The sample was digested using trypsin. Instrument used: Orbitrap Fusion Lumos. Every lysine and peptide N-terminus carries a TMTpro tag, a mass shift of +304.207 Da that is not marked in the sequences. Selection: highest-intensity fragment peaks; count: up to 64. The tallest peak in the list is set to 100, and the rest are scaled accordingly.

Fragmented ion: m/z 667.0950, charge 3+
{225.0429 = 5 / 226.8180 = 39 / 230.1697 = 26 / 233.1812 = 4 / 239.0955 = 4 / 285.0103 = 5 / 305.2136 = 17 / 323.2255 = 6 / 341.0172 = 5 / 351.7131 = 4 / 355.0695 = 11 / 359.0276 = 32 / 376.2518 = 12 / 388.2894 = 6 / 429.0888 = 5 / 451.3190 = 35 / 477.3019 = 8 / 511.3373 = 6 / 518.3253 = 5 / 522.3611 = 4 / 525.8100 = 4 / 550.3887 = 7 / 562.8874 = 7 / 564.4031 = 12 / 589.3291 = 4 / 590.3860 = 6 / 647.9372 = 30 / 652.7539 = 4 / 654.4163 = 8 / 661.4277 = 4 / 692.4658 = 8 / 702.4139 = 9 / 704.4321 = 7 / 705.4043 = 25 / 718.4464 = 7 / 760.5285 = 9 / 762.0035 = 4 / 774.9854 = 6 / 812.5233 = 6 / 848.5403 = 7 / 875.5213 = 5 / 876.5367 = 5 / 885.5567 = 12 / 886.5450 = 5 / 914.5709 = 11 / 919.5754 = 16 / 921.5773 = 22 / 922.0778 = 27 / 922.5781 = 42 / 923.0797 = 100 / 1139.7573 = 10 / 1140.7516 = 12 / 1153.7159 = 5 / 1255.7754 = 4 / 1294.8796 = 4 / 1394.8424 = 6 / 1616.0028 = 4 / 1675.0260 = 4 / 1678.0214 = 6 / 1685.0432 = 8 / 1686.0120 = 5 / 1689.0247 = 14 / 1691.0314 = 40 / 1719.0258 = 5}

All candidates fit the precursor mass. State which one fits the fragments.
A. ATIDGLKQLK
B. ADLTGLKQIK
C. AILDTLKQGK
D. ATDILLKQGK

Candidate A: ATIDGLKQLK. b and y ions with a match: 16 for A, 13 for B, 4 for C and 9 for D.

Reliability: 0.99
Ion assignments:
ion	m/z
whole tag	305.21
b1	376.25
y1	451.32
b2	477.30
y4 2+	562.89
y2	564.40
b3	590.39
y6 2+	647.94
b7 2+	654.42
precursor-NH3 3+	661.43
y3	692.47
b4	705.40
b8 2+	718.45
y8 2+	762.00
b9 2+	774.99
y9 2+	812.52
b6	875.52
y6	1294.88